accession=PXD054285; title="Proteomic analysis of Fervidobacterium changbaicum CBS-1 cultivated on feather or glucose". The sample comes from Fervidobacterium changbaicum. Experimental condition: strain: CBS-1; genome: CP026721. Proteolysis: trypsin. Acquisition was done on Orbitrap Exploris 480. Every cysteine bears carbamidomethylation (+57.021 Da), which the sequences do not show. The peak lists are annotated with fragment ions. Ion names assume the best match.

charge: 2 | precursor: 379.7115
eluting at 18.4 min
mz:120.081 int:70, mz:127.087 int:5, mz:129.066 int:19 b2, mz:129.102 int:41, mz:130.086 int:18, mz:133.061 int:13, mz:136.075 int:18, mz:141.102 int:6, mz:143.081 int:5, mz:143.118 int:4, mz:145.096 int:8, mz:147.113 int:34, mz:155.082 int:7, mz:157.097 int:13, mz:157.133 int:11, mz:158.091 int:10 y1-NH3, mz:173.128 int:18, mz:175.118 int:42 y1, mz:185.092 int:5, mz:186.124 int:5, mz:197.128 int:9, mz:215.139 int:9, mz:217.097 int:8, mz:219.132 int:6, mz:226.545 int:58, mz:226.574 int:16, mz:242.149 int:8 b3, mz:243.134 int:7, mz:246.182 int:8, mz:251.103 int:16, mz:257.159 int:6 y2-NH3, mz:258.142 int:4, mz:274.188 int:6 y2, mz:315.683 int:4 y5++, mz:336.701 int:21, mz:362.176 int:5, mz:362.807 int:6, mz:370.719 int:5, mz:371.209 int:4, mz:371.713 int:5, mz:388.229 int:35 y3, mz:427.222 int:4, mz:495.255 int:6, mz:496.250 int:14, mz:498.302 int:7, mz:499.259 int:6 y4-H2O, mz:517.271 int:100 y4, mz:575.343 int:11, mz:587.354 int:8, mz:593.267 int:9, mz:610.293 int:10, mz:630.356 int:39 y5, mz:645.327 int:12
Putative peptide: GAIENVR
Reliability: very high, 98%
Modifications: none
Molecular formula: C31H55N11O11
Calculated monoisotopic mass: 757.4083 Da
Precursor error: +0.3 ppm
Bond coverage: 5 of 6
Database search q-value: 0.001
Observed mass: 757.408 Da